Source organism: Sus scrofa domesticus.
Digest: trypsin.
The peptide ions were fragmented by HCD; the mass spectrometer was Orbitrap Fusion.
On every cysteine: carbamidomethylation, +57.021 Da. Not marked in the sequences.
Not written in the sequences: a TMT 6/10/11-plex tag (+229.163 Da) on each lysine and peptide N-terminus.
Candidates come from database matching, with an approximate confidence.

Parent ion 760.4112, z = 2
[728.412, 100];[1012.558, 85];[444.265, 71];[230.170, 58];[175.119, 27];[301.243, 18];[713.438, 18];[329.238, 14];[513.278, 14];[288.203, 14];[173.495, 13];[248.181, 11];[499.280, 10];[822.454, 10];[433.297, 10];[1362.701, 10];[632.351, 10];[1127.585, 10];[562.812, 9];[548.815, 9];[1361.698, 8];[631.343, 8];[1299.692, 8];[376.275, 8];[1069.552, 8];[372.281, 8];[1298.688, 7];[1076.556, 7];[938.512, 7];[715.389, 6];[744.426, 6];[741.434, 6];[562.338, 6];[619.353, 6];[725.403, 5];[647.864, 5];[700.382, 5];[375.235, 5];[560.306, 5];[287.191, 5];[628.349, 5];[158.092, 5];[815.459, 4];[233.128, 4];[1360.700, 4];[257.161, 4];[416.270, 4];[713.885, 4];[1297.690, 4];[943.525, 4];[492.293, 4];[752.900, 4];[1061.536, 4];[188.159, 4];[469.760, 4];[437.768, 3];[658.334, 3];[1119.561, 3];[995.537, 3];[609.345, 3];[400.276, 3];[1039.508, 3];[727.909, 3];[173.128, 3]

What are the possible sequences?
1. VDPSIM(ox)GGMIVR 95%

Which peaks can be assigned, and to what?
728.412 prec-CH4SO 2+
1012.558 y10-CH4SO
444.265 b2
230.170 cleaved tag
175.119 y1
301.243 a1
713.438 a5
329.238 b1
632.351 y6
1127.585 y11-CH4SO
1069.552 b9-CH4SO
1076.556 y10
938.512 b8-CH4SO
715.389 y7-CH4SO
741.434 b5
628.349 b4
158.092 y1-NH3
257.161 y2-NH3
416.270 a2